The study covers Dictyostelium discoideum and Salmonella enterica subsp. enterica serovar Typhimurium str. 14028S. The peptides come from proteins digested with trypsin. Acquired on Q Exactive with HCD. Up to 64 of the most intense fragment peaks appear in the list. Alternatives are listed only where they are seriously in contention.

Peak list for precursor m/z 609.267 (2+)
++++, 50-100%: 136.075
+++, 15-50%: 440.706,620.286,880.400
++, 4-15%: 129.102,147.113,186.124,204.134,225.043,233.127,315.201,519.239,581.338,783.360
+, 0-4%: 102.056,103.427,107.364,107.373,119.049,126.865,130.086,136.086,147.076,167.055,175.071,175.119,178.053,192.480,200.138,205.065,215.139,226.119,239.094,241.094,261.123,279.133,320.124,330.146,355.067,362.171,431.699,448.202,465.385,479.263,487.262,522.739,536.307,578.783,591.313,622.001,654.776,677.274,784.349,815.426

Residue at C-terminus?
It is lysine (K).

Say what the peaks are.
147.11 y1 | 204.13 y2 | 448.20 y4 | 519.24 y5 | 620.29 y6 | 783.36 y7 | 880.40 y8 | 440.71 y8²⁺ | 175.07 b2 | 129.10 y1-H2O | 130.09 y1-NH3 | 186.12 y2-H2O | 431.70 y8-H2O²⁺ | 320.12 b3-H2O | 147.08 a2 | 233.13 int(YP-CO) | 261.12 int(YP) | 362.17 int(PYT) | 677.27 int(PYTAED) | 102.06 Imm-E | 136.08 Imm-Y

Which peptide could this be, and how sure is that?
1. SSYPYTAEDGK [firm]

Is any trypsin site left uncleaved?
There are none.

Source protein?
Cysteine proteinase 4 (cprD, P54639, Dictyostelium discoideum), residues 200 to 210; number of other genes with the same peptide: 1.

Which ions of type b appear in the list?
b2.